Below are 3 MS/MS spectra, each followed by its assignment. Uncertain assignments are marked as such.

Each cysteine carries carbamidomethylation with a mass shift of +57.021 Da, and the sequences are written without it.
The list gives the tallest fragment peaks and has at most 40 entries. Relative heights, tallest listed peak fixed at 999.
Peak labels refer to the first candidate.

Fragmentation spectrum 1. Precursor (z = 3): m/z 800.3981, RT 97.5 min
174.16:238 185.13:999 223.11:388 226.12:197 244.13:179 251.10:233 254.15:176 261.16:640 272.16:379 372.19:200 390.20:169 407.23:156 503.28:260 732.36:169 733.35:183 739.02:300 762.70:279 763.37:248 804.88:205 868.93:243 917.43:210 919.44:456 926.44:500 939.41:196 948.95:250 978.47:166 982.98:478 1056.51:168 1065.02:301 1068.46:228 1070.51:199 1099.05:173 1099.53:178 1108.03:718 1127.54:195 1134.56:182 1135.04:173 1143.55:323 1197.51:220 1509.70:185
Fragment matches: nothing assigned
Top hit: no reliable match

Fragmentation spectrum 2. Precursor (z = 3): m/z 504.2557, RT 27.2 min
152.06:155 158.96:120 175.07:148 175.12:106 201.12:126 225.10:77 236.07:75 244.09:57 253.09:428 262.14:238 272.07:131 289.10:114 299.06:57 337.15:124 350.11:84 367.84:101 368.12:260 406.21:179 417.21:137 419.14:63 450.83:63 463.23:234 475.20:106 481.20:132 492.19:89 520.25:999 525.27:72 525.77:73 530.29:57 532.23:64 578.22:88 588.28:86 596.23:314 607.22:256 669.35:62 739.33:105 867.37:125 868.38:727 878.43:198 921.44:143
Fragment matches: {"175.12": "y1 +R", "406.21": "y4 +GSS", "463.23": "y5 +G", "520.25": "y6 +G", "921.44": "y11", "525.27": "y12++ +K", "175.07": "b2 +SS", "878.43": "b10", "244.09": "b3-H2O", "525.77": "y12++ isotope"}
Top hit: SSSSIKGSSGLGGGSSR (very strong, 99%)
Elemental formula: C58H103N21O26 | Backbone bonds with an ion: 8 of 16 | Peptide ends: one end was not made by the enzyme | Order not fixed by the main ion series: S3-I5, G7-G10, G14-S16

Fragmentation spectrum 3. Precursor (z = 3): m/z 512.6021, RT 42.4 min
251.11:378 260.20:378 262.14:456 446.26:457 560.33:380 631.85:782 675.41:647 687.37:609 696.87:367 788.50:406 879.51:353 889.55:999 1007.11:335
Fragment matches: {"260.20": "y2 +LK", "446.26": "y4 +GE", "675.41": "y6 +TK", "788.50": "y7 +L", "889.55": "y8 +T", "631.85": "y12++", "687.37": "y13-H2O++"}
Top hit: GSEGSTQTLTKGELK (strong, 90%)
Elemental formula: C63H110N18O26 | Backbone bonds with an ion: 6 of 14 | Peptide ends: one end was not made by the enzyme | Order not fixed by the main ion series: G1-E3, G4-Q7, T10-K11, G12-E13, L14-K15

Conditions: Species sampled: Homo sapiens. Proteins were cut into peptides with trypsin. Spectra were acquired by HCD fragmentation; the instrument was Orbitrap Exploris 480.